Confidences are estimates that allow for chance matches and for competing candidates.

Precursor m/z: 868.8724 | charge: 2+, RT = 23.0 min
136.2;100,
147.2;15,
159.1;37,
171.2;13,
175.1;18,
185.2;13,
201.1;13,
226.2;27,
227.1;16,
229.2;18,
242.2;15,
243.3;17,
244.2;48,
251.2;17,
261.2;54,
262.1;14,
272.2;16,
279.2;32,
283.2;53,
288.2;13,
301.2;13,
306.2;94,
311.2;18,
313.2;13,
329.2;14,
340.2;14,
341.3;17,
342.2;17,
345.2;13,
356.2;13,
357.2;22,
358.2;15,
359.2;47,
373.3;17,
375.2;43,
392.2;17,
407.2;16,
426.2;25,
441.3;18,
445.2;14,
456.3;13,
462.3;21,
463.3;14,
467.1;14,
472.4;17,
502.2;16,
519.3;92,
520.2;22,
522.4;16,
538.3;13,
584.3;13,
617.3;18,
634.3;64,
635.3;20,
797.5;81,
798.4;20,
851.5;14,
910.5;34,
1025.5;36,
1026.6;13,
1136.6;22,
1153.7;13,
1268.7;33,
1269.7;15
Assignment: TGFYDQDIYDGSNNK
Confidence in the match: confident
Next best: n/a
Mass error: -1.3 ppm; Bonds covered: 13 of 14; Measured neutral mass: 1735.730 Da; Residues whose order the peaks leave open: T1-G2
Assignments:
136.2 immonium Y
147.2 y1
159.1 b2
243.3 y2-H2O
244.2 y2-NH3
261.2 y2
288.2 b3-H2O
306.2 b3
357.2 y3-H2O
375.2 y3
441.3 a4
445.2 y4-NH3
462.3 y4
502.2 y5-NH3
519.3 y5
520.2 y5 isotope
584.3 b5
617.3 y6-NH3
634.3 y6
635.3 y6 isotope
797.5 y7
798.4 y7 isotope
910.5 y8
1025.5 y9
1026.6 y9 isotope
1136.6 y10-NH3
1153.7 y10
1268.7 y11
1269.7 y11 isotope

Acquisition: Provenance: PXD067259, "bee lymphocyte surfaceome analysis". Sample from Apis mellifera. Conditions of this sample: material: hemocytes; extract: cell-surface tryptic shaving peptides. Protease: trypsin. Spectra were recorded on Orbitrap Exploris 240 using HCD fragmentation. MS2 resolution: low (0.5 m/z tolerance).